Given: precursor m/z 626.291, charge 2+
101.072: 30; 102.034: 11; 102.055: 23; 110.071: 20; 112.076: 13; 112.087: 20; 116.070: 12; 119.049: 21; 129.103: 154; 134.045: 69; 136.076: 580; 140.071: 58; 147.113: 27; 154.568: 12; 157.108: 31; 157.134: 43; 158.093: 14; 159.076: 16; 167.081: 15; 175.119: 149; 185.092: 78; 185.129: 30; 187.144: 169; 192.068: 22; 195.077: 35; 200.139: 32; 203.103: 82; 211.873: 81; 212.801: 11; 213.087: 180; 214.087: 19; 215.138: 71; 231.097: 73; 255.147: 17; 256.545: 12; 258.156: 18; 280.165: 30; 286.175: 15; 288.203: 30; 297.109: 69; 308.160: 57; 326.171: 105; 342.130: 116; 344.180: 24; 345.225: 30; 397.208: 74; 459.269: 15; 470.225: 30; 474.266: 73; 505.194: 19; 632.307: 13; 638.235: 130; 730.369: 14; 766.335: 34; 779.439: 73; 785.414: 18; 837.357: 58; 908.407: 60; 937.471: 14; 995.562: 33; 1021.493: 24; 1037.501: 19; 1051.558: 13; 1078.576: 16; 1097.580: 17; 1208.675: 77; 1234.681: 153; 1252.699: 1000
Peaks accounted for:
134.045 → y1
297.109 → y2
638.235 → y5
766.335 → y6
837.357 → y7
908.407 → y8
1021.493 → y9
231.097 → b2
344.180 → b3
213.087 → b2-H2O
326.171 → b3-H2O
397.208 → b4-H2O
937.471 → b9-H2O
102.055 → a1
203.103 → a2
286.175 → internal TLA
342.130 → internal PDE
470.225 → internal KPDE
505.194 → internal PDEY
136.076 → Imm-Y
Peptide call: ETLAAKPDEYD
Reliability: 99%
Theoretical neutral mass: 1250.5667 Da; Cleavages seen: 7 of 10; Protein match: Probable fructose-bisphosphate aldolase (fbaA, P13243); Protein's organism: Bacillus subtilis; Cleavage: one end was not made by the enzyme; Residues whose order the peaks leave open: E1-T2, P7-E9

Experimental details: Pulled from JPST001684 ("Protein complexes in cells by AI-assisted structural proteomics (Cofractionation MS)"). The sample analysed here came from Bacillus subtilis subsp. subtilis str. 168. Conditions of this sample: strain: 168. The digest was prepared with trypsin. MS/MS acquired on Q Exactive.